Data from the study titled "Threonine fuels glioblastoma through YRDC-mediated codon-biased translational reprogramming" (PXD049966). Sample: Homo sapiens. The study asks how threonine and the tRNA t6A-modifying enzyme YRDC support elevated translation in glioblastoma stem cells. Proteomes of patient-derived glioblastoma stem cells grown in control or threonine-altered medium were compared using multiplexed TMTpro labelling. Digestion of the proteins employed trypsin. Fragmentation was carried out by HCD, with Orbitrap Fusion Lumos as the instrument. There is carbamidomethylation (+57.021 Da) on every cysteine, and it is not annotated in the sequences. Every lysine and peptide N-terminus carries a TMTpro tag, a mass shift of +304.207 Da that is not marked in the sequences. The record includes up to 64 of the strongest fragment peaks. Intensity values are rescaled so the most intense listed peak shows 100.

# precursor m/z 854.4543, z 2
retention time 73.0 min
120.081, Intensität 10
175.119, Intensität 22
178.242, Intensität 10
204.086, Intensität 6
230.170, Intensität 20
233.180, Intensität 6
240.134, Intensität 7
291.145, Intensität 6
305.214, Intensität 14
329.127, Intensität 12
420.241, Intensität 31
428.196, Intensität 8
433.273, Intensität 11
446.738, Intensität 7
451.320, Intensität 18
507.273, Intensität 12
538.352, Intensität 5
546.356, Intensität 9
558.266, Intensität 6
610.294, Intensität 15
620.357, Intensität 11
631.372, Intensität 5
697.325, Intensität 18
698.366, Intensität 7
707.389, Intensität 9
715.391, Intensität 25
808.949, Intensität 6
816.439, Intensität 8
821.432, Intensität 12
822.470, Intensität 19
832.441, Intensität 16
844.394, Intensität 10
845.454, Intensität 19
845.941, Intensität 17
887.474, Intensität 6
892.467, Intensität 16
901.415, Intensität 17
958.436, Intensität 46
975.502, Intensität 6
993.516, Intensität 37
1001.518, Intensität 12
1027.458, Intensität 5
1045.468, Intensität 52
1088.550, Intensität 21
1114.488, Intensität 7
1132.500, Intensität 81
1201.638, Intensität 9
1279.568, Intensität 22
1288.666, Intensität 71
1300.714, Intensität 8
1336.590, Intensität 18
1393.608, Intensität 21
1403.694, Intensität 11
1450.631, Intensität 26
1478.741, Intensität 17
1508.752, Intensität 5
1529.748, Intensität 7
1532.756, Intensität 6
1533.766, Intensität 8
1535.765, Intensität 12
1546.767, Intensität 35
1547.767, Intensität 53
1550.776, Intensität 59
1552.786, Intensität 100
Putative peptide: DSLSNATPCAVLR - confident
Modified residues: only the fixed ones; Theoretical neutral mass: 1706.8946 Da; Precursor mass error: -0.3 ppm; Explained intensity: 32%; Backbone bonds with an ion: 8 of 12; Organism: Homo sapiens
Peak identities:
* 175.119 = y1
* 715.391 = y6
* 816.439 = y7
* 887.474 = y8
* 1001.518 = y9
* 1088.550 = y10
* 1201.638 = y11
* 1288.666 = y12
* 420.241 = b1
* 507.273 = b2
* 620.357 = b3
* 707.389 = b4
* 821.432 = b5
* 892.467 = b6
* 993.516 = b7
* 698.366 = y6-NH3
* 975.502 = b7-H2O
* 845.454 = parent-H2O++
* 845.941 = parent-NH3++
* 329.127 = PCA internal
* 428.196 = PCAV internal
* 305.214 = intact tag